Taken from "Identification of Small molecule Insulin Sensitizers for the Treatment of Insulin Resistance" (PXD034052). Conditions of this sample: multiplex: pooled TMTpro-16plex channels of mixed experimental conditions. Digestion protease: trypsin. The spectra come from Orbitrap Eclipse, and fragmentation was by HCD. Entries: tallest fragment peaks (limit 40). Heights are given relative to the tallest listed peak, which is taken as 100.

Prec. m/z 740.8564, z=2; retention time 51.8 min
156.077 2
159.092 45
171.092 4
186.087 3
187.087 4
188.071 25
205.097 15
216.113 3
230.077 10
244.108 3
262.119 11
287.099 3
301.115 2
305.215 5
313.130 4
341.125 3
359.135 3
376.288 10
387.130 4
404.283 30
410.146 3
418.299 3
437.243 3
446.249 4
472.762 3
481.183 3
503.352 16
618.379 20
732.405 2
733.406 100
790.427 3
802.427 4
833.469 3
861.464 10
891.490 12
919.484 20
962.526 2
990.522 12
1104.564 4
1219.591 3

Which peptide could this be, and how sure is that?
[TMTpro]-VVDDWANDGW
Probability: 99%

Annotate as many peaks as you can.
733.406 (b4); 159.092 (W immonium); 404.283 (b1); 618.379 (b3); 919.484 (b5); 503.352 (b2); 205.097 (y1); 891.490 (a5); 990.522 (b6); 262.119 (y2); 230.077 (ND internal); 376.288 (a1); 305.215 (intact tag); 1104.564 (b7); 187.087 (y1-H2O); 1219.591 (b8); 287.099 (NDG internal); 244.108 (y2-H2O); 186.087 (AN internal); 359.135 (y3-H2O); 962.526 (a6); 301.115 (AND internal)

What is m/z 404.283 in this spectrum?
m/z 404.283 is due to b1, that is, the first residue (V), charge 1+.

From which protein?
Calnexin (Canx, P35564), residues 447 to 456.

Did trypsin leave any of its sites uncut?
No.

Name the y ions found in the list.
y1 and y2.